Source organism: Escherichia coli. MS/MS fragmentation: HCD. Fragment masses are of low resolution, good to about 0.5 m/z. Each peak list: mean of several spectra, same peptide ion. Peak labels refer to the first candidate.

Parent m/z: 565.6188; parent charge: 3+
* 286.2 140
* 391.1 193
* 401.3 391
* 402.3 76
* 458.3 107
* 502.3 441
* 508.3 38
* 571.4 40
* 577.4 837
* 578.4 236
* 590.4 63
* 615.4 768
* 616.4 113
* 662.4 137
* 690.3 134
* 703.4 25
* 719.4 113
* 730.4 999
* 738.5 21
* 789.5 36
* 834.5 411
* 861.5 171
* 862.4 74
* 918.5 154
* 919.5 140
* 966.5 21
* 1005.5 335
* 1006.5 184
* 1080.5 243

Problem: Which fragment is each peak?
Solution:
401.3 y3
502.3 y4
615.4 y5
730.4 y6
861.5 y7
918.5 y8
1005.5 y9
577.4 b5
690.3 b6
834.5 b8
1080.5 b10
286.2 y2-H2O
662.4 a6
402.3 y3 M+1
578.4 b5 M+1
616.4 y5 M+1
862.4 y7 M+1
1006.5 y9 M+1

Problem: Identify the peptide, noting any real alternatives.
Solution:
* KYDAVISGMDITPER 0.99

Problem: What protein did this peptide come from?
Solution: ABC transporter arginine-binding protein 1 (artJ, P30860), residues 80 to 94.

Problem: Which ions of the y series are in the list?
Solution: y3, y4, y5, y6, y7, y8 and y9.

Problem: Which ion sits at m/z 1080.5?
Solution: The peak at m/z 1080.5 belongs to b10, i.e. the first 10 residues (KYDAVISGMD), charge 1+.

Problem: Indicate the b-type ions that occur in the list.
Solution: b5, b6, b8 and b10.